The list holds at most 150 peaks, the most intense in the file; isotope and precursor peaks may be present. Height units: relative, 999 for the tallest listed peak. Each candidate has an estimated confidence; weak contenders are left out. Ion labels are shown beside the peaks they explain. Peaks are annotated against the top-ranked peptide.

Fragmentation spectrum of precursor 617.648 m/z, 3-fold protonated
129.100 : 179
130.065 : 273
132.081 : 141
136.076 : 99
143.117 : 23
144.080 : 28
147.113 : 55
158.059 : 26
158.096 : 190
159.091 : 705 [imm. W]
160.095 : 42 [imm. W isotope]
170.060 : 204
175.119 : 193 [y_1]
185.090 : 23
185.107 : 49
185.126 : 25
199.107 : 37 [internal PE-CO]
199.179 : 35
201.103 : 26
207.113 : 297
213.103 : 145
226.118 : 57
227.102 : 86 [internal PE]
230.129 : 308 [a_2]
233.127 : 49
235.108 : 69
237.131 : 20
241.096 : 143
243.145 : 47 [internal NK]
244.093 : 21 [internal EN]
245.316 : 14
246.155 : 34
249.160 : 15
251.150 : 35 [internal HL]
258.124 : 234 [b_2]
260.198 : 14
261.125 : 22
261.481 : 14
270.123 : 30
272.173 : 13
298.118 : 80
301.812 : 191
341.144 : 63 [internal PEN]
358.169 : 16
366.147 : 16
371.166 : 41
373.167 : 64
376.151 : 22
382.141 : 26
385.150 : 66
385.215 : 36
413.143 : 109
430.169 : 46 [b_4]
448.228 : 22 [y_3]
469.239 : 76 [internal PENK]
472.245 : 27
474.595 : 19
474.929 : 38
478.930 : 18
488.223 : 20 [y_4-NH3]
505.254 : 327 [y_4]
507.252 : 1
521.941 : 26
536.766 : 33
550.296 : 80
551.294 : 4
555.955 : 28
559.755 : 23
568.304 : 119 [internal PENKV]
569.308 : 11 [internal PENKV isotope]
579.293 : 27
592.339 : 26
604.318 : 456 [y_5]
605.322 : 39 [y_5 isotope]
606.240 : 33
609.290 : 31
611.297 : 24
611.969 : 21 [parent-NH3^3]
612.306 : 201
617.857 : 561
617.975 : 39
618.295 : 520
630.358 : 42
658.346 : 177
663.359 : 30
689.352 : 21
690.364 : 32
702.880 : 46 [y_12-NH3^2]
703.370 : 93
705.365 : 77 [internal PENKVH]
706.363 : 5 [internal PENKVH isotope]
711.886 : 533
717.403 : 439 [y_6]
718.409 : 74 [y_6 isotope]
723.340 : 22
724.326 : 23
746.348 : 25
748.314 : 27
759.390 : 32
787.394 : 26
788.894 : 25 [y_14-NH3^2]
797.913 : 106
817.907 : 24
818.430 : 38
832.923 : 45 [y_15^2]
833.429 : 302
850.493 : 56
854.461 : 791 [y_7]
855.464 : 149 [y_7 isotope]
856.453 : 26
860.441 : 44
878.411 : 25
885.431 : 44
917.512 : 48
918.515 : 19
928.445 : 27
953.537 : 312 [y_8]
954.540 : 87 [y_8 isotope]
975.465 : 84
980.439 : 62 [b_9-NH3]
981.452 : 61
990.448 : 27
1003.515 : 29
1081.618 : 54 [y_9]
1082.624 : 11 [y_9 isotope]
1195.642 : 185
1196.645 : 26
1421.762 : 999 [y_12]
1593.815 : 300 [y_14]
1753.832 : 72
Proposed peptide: WAGDPENKVHLVGSWR
How sure: confident
Also possible: none
Chemical formula: C84H123N25O23 | Calculated mass: 1849.9224 Da | Matched intensity: 47% | Bonds covered: 11 of 15 | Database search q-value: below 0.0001 | Order not shown by the fragments: G3-D4, P5-N7, S14-W15

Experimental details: Material from Sordaria macrospora was analysed. Sample details: strain: R19027 (wild type); genotype: wild type; genome: PRJNA391581; material: mycelium; time: 7 days; medium: BMM liquid medium; method: trypsin digestion, pH 8. Peptides were produced with trypsin as the protease.